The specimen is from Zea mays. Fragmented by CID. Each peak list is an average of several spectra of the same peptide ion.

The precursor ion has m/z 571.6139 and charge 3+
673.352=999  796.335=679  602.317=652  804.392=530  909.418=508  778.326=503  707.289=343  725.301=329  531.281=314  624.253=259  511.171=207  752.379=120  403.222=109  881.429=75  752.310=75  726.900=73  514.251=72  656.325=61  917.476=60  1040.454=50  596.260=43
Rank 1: [Acetyl]-SEHDLTALMAAQLDR
Confidence in the match: 99%
Elemental formula: C71H117N21O26S
Calculated mass: 1711.8199 Da
Explained intensity: 96%
Order taken from the database: S1-D4, L13-R15
Marked peaks: 403.222: y3, 511.171: b4, 514.251: y4-NH3, 531.281: y4, 596.260: a5, 602.317: y5, 624.253: b5, 656.325: y6-NH3, 673.352: y6, 707.289: b6-H2O, 725.301: b6, 778.326: b7-H2O, 796.335: b7, 804.392: y7, 881.429: a8, 909.418: b8, 917.476: y8, 1040.454: b9